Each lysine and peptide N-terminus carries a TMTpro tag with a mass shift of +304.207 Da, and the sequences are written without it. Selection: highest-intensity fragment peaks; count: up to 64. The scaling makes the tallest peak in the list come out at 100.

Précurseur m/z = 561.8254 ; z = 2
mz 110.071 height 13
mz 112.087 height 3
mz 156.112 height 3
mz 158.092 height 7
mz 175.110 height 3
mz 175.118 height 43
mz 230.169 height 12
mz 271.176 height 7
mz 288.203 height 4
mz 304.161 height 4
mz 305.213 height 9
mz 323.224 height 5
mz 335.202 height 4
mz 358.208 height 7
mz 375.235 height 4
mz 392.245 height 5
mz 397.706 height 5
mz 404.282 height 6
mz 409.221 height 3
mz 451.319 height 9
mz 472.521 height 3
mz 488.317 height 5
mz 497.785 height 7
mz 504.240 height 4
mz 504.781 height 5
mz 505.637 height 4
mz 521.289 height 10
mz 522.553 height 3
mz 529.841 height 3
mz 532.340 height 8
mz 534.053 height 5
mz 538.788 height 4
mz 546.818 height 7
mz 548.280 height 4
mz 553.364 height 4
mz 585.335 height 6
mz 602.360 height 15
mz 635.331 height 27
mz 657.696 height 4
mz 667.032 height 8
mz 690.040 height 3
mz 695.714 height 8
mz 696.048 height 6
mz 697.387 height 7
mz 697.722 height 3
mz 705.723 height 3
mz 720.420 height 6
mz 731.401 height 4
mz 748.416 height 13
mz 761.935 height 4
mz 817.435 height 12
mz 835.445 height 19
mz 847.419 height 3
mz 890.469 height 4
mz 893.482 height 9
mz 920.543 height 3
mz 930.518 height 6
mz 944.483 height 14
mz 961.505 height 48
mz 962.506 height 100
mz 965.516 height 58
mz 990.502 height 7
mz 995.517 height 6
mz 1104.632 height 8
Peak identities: 175.118 [y(1)] | 288.203 [y(2)] | 375.235 [y(3)] | 488.317 [y(4)] | 602.360 [y(5)] | 731.401 [y(6)] | 392.245 [b(1)] | 521.289 [b(2)] | 635.331 [b(3)] | 748.416 [b(4)] | 835.445 [b(5)] | 158.092 [y(1)-NH3] | 271.176 [y(2)-NH3] | 358.208 [y(3)-NH3] | 585.335 [y(5)-NH3] | 817.435 [b(5)-H2O] | 930.518 [b(6)-H2O] | 720.420 [a(4)] | 112.087 [imm. R-NH3] | 305.213 [cleaved tag]
First choice: SENLSLR
Conf.: firm, 99%
Modifications: only the fixed ones | Formula: C41[13C]7H84N12[15N]2O16 | Precursor mass error: -0.2 ppm | Matched intensity: 33% | Protein: Ras-interacting protein 1 (Rasip1, Q3U0S6) | Residues: 312-318 | Order not shown by the fragments: none

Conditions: Species: Mus musculus. Sample details: strain: C57BL/6J; genotype: wild type; mixed in run: ages 6, 15, 24 and 30 months. Cleaved with trypsin. Measured on Orbitrap Fusion Lumos.